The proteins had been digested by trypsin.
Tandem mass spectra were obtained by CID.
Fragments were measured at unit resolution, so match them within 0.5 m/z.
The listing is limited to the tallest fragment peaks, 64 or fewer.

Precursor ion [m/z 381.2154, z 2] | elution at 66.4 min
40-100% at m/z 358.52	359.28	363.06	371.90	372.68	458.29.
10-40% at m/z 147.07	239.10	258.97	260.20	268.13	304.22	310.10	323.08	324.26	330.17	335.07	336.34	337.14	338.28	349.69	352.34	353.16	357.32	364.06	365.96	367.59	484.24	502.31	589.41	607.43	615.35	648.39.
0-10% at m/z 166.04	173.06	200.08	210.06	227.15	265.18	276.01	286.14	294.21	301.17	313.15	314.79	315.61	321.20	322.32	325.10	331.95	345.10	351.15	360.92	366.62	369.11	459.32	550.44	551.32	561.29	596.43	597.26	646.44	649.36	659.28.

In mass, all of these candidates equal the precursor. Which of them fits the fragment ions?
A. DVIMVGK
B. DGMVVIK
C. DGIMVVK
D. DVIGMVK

Pick B, DGMVVIK. Matches among the b and y ions: 4 for A, 10 for B, 8 for C and 3 for D.

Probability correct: 99%
Interpreted peaks: 147.07 -> y1, 260.20 -> y2, 359.28 -> y3, 458.29 -> y4, 589.41 -> y5, 646.44 -> y6, 173.06 -> b2, 304.22 -> b3, 502.31 -> b5, 615.35 -> b6, 286.14 -> b3-H2O, 484.24 -> b5-H2O, 276.01 -> a3, 371.90 -> precursor-H2O 2+, 459.32 -> y4 iso1